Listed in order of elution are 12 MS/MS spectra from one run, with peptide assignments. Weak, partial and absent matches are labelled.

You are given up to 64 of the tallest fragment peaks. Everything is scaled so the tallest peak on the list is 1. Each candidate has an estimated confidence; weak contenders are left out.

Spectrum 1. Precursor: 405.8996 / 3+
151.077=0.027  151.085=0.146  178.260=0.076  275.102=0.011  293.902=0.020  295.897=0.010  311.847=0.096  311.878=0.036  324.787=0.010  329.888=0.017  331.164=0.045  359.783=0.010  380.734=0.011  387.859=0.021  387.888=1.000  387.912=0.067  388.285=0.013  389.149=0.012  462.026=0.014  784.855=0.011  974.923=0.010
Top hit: unknown

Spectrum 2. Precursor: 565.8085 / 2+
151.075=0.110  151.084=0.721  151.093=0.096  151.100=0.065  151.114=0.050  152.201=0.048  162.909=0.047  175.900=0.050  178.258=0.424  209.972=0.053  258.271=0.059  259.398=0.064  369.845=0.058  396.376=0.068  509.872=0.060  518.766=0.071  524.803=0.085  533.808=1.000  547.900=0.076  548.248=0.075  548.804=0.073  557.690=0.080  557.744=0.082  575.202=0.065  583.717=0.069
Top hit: none found

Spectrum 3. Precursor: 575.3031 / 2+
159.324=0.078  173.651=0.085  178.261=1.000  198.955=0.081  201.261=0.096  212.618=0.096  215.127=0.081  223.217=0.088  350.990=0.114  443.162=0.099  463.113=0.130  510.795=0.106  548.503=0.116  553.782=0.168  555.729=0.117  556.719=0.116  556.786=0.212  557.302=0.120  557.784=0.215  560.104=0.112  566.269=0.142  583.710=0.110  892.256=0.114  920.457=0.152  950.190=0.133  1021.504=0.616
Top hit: no reliable match

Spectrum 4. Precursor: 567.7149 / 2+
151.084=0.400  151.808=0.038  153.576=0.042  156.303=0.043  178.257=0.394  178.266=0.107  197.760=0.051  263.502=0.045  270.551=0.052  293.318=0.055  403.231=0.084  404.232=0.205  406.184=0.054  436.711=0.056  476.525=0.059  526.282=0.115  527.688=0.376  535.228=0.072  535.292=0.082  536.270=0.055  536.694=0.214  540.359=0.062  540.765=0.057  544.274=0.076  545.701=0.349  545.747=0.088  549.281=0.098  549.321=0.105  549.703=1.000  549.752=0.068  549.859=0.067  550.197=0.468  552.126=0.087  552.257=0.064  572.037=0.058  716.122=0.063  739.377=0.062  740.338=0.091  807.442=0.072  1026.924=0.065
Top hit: no peptide assigned

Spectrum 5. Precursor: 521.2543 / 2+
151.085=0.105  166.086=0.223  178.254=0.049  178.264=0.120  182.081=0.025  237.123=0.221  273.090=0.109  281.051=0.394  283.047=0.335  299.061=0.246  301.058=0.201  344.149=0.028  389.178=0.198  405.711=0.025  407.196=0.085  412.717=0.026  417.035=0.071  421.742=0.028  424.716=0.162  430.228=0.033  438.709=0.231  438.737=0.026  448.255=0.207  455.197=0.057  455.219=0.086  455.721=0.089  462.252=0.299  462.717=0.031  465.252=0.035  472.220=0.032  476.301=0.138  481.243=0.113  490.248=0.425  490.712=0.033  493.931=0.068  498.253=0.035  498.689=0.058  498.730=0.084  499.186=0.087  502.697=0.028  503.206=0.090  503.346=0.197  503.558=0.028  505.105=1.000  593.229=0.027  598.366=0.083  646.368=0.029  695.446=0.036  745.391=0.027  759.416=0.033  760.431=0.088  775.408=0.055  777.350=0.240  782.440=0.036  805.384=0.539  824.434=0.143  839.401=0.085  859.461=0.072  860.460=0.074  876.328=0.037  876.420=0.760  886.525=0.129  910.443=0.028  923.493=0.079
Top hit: VPDHQDIAF
Chance of being right: 60%
Runners-up: none
Annotated peaks:
y1: 166.086
y2: 237.123
b8²⁺: 438.709
y8-H2O²⁺: 462.717
internal PDHQD: 593.229
b7: 805.384
b8: 876.420

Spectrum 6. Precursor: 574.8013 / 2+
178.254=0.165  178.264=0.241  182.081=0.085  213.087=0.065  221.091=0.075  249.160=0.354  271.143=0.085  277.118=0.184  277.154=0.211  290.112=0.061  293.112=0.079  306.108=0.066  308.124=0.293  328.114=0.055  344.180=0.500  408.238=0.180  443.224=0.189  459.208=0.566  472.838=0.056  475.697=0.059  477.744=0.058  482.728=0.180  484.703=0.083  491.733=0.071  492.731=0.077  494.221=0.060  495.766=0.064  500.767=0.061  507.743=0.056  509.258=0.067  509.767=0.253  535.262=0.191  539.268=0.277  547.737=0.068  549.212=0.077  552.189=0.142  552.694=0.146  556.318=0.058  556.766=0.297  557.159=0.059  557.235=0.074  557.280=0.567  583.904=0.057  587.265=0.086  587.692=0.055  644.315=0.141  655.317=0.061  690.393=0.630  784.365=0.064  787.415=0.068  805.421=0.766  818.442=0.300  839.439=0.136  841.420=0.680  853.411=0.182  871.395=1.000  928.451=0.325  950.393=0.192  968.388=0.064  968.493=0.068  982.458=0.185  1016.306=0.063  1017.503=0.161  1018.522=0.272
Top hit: HPTLLQDPDL
Chance of being right: 90%
Runners-up: none
Annotated peaks:
internal DPD: 328.114
y3: 344.180
b8-NH3²⁺: 443.224
y4: 459.208
b9²⁺: 509.258
y5: 587.265
b6: 690.393
b7-H2O: 787.415
b7: 805.421
b9: 1017.503

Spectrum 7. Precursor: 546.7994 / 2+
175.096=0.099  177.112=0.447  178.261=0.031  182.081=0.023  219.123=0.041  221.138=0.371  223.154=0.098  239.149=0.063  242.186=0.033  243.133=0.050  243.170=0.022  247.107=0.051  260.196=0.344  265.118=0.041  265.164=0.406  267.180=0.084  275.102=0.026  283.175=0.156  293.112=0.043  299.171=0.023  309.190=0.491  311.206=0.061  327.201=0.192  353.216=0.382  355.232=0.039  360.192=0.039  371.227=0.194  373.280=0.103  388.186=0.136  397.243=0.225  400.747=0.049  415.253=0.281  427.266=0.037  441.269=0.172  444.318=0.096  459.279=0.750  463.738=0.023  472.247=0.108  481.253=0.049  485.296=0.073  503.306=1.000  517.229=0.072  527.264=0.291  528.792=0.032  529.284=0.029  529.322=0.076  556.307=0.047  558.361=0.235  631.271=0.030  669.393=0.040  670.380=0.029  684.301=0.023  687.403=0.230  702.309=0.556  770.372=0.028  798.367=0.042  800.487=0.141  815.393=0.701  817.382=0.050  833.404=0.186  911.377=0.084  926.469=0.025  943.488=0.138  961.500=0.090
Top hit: EYLENALKL
Chance of being right: 99%
Runners-up: none
Annotated peaks:
y2-H2O: 242.186
y2-NH3: 243.170
y2: 260.196
a2: 265.118
b2-H2O: 275.102
b2: 293.112
internal NAL: 299.171
y3: 373.280
b3-H2O: 388.186
y7²⁺: 400.747
internal NALK: 427.266
y4: 444.318
b8-H2O²⁺: 472.247
b8²⁺: 481.253
b4-H2O: 517.229
y5: 558.361
b5-H2O: 631.271
y6-H2O: 669.393
y6-NH3: 670.380
y6: 687.403
b6-H2O: 702.309
y7: 800.487
b7-H2O: 815.393
b7: 833.404
b8-H2O: 943.488
b8: 961.500

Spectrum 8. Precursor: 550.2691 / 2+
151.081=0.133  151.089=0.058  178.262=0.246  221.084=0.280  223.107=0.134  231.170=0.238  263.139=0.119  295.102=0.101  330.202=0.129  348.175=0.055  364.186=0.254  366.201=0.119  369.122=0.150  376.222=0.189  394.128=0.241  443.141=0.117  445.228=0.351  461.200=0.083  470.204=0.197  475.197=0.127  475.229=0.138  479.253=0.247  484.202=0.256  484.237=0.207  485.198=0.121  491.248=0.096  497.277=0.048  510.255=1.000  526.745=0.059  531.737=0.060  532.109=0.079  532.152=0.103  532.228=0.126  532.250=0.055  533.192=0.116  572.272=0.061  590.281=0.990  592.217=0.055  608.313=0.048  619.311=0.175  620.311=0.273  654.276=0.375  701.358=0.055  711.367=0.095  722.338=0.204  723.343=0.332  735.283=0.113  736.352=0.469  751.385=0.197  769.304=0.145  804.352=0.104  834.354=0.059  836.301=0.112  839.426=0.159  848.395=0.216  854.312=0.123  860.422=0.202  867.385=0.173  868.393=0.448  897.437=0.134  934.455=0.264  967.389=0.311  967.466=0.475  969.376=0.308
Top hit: SPPEVPEPTF
Chance of being right: 70%
Runners-up: none
Annotated peaks:
y3: 364.186
b5: 510.255
y5-H2O: 572.272
y5: 590.281
b7: 736.352
y8-H2O: 897.437
b9: 934.455
Probable co-eluting peptide: VYIDQTM[Oxidation]VL [z=2] - y2 231.170, b2 263.139, b3 376.222, y4 479.253, b4 491.248, b5 619.311, y6 722.338, b7 867.385

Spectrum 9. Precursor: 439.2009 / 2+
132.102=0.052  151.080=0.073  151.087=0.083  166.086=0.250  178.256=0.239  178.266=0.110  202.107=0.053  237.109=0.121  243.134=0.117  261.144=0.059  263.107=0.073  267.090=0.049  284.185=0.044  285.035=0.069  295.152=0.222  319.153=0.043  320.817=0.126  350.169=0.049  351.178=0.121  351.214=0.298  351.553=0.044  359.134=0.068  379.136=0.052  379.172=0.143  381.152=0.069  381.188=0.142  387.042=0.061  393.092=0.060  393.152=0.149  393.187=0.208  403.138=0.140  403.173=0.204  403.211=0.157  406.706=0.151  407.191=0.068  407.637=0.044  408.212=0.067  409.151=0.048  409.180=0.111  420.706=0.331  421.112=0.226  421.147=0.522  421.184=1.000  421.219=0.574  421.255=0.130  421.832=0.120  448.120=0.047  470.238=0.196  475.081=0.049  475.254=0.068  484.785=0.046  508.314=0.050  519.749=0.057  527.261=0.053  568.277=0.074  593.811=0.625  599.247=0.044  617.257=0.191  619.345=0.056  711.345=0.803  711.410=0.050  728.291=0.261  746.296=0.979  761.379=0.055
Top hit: no reliable match

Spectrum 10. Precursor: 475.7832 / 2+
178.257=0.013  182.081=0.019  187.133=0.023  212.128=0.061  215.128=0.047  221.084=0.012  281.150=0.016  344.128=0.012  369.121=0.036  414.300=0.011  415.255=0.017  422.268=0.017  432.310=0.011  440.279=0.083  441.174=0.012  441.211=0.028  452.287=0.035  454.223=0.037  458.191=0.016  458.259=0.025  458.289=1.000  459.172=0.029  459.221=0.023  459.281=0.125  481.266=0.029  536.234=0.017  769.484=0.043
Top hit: ATAILVTVY
Chance of being right: 50%
Runners-up: TVVGLTVVY - 15%
Annotated peaks (top candidate):
y1: 182.081
y2: 281.150
b5-H2O: 452.287
y4: 481.266
b8: 769.484

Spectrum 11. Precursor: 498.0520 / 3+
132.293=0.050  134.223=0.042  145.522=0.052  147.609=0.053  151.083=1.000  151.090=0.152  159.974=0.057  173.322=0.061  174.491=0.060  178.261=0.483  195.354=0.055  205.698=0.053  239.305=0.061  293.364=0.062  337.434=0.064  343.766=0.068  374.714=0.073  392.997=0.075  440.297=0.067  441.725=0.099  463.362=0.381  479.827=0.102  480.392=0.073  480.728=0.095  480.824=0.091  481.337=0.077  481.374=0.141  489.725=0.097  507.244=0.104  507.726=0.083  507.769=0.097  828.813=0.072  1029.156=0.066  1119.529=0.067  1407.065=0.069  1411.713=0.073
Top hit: no confident match

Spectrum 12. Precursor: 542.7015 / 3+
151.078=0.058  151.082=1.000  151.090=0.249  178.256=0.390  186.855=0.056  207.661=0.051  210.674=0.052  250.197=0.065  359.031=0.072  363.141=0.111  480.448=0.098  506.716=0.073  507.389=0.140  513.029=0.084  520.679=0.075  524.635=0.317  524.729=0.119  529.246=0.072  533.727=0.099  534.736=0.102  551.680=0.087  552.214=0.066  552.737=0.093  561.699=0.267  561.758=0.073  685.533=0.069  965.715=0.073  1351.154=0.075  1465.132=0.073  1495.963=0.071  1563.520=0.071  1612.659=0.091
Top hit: no confident match

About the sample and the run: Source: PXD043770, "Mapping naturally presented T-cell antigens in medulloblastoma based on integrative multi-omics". Material from Homo sapiens was analysed. Immunopeptidomics atlas of medulloblastoma: HLA class I and class II peptides were immunoprecipitated from tumors of patients and sequenced by LC-MS/MS to find tumor-associated antigens, compared against a benign immunopeptidome database and integrated with transcriptomic and epigenetic data. Each tumor gives HLA class I and, for some, class II eluates, often with repeated injections. Conditions of this sample: material: brain tumor tissue; clinical group: medulloblastoma; extract: HLA class I immunoprecipitation (W6/32). No protease was used to prepare these peptides. The mass spectrometer used was Orbitrap Fusion Lumos, with CID as the fragmentation method.